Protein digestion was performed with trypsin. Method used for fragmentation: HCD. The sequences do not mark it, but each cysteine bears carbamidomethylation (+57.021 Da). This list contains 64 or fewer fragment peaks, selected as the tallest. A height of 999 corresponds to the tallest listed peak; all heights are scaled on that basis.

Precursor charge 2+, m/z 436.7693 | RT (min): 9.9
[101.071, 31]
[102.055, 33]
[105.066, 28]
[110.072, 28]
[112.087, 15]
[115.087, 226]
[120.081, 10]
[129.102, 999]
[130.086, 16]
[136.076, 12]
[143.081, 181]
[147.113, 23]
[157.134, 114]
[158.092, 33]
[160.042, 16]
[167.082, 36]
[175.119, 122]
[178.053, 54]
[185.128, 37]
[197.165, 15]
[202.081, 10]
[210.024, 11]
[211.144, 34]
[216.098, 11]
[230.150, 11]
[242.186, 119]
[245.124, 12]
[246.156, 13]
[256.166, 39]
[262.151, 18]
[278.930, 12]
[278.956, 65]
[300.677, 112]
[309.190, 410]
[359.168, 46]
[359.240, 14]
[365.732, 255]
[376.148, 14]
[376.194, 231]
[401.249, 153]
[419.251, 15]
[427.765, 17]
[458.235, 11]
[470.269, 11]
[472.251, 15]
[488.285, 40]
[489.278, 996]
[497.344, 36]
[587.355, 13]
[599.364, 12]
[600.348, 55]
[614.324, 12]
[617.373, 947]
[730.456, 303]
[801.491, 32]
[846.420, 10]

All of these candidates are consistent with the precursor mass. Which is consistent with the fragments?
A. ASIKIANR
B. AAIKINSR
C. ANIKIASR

B fits best. For the b and y ions, the match counts are 3 for A, 13 for B and 4 for C.

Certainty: 99%
Labelled peaks:
112.087,imm(R-NH3)
115.087,a2
143.081,b2
157.134,int AI-CO
158.092,y1-NH3
175.119,y1
185.128,int AI
202.081,int NS
242.186,int IK
245.124,y2-NH3
256.166,b3
262.151,y2
300.677,y5-NH3^2+
309.190,y5^2+
359.168,y3-NH3
365.732,y6^2+
376.194,y3
401.249,y7^2+
427.765,precursor-H2O^2+
472.251,y4-NH3
489.278,y4
497.344,b5
599.364,y5-H2O
600.348,y5-NH3
617.373,y5
730.456,y6
801.491,y7